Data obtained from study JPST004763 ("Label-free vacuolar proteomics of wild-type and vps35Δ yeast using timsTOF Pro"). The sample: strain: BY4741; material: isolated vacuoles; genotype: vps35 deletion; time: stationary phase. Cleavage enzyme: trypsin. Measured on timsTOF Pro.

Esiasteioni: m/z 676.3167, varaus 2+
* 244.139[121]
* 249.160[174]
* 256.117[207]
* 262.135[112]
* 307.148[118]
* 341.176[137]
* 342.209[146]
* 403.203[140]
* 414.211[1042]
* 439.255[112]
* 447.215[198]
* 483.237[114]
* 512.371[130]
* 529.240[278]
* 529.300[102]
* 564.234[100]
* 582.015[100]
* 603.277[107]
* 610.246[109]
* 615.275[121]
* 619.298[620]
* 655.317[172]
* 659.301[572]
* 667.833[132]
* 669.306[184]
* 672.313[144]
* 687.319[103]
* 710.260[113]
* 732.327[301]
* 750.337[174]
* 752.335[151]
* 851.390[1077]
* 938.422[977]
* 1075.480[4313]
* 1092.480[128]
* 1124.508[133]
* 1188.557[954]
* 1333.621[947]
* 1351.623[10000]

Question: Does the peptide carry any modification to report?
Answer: No, there is none to report.

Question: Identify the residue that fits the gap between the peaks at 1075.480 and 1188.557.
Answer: The two peaks differ by 113.077; this matches leucine or isoleucine (L/I), residue mass 113.084.

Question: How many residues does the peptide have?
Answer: Number of residues: 11.

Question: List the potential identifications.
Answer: YIHSTMDTLDR
Conf.: 99%

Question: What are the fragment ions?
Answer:
249.160 a2
414.211 b3
483.237 b4-H2O
529.240 y9-H2O 2+
619.298 y5
732.327 y6-H2O
750.337 y6
851.390 y7
938.422 y8
1075.480 y9
1188.557 y10
1351.623 parent

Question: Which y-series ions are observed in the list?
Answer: y5, y6, y7, y8, y9 and y10.

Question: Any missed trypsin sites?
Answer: None present.

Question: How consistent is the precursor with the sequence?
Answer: m/z (calc) = 676.3192; error = -3.7 ppm.

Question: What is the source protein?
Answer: Probable aminopeptidase YDR415C (YDR415C, Q04033), residues 338 to 348.